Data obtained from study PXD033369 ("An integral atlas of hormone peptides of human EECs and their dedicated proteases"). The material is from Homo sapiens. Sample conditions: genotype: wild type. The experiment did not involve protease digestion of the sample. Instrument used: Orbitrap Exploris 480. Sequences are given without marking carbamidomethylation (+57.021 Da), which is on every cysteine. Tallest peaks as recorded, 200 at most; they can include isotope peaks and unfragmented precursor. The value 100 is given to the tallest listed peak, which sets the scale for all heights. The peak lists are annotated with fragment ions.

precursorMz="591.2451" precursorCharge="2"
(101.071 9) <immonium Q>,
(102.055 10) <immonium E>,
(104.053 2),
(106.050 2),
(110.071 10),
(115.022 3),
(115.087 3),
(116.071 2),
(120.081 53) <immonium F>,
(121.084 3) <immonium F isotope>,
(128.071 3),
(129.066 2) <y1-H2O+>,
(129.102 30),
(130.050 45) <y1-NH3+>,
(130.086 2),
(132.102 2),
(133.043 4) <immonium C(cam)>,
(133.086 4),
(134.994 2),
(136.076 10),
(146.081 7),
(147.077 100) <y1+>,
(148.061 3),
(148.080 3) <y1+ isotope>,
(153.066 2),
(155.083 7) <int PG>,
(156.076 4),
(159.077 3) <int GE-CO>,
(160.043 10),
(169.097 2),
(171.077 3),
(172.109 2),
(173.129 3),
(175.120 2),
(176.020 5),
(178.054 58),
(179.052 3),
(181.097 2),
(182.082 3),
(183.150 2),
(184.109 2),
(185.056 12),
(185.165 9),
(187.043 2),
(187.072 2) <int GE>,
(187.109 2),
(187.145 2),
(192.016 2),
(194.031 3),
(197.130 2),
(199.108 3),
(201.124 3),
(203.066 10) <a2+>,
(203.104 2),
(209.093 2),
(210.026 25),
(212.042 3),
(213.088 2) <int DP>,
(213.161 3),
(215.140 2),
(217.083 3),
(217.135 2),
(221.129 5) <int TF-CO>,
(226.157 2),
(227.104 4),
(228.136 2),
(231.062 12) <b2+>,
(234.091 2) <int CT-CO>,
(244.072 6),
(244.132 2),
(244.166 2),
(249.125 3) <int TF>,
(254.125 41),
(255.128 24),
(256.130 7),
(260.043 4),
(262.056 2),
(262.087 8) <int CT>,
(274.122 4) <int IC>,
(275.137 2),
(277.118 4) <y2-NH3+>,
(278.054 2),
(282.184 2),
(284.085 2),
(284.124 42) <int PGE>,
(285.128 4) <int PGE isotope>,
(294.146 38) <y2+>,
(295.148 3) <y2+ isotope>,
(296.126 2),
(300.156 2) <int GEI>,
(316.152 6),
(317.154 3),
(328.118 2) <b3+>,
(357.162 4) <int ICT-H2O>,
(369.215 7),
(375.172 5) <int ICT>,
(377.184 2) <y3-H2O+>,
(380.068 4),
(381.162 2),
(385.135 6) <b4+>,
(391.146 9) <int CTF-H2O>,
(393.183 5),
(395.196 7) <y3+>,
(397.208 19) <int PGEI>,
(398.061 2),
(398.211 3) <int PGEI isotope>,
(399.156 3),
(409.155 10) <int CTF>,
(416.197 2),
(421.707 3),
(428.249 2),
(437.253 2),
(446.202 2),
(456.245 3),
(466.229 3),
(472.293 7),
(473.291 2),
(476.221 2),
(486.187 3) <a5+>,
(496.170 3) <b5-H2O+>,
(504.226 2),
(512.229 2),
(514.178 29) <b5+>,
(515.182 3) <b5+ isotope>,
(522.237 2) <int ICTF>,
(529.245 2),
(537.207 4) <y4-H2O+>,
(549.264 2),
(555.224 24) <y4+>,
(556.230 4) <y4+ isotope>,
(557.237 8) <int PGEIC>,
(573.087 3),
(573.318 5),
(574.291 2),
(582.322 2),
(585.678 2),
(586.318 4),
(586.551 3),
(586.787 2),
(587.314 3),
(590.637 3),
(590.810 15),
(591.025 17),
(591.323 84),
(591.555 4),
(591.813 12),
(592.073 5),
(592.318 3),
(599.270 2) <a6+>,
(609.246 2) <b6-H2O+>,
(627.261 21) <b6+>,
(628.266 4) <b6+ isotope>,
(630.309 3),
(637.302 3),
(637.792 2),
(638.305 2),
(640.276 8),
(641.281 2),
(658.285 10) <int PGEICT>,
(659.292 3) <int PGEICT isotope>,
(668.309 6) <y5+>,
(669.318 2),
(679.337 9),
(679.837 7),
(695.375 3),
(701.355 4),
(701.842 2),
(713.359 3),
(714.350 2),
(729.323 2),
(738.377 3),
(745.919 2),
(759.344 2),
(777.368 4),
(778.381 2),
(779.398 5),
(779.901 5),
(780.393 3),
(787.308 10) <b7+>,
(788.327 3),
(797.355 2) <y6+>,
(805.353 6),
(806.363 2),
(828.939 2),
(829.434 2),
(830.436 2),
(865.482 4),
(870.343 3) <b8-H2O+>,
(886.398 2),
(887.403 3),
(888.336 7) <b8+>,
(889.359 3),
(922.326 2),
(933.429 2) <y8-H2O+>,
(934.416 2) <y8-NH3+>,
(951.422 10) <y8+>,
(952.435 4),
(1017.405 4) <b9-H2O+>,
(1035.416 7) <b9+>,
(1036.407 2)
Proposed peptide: DDPGEICTFQ
Chance of being right: 99%
PTMs: only the fixed ones
Molecular formula: C49H72N12O20S
Precursor mass error: +4.2 ppm
Bonds covered: 8 of 9
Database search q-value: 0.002
Source protein: Mucin-6 (MUC6, Q6W4X9)
Residues: 207-216
Measured neutral mass: 1180.476 Da